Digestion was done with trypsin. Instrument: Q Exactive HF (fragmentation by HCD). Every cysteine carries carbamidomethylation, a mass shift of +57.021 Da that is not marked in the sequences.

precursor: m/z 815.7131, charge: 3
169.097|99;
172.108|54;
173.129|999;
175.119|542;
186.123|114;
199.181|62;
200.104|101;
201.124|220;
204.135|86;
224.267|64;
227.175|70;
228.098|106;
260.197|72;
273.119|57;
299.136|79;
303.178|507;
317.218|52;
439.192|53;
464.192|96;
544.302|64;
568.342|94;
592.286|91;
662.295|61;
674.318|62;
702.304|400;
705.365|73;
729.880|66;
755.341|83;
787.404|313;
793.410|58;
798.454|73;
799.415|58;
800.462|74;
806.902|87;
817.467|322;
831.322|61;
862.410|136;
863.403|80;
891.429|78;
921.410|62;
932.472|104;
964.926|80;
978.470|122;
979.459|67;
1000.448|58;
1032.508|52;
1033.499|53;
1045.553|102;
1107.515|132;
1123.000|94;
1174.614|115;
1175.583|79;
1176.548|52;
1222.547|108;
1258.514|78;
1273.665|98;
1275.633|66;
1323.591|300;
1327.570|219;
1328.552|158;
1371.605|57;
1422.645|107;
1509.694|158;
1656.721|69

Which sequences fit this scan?
TVSGTASANFSVTDESGELKCER
ID confidence: 99%

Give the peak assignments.
ion	m/z
a2	173.13
y1	175.12
b2	201.12
internal SAN	273.12
y3	464.19
y4	592.29
y11++	662.30
y5	705.37
y13++	755.34
y7	891.43
y16++	921.41
y17++	964.93
y8	978.47
y18++	1000.45
y9	1107.52
y21++	1123.00
y10	1222.55
y11	1323.59
y12	1422.65
y13	1509.69
y14	1656.72

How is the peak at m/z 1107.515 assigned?
m/z 1107.515 = y9; the last 9 residues (ESGELKCER), charge 1+.

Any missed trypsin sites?
1: after K20.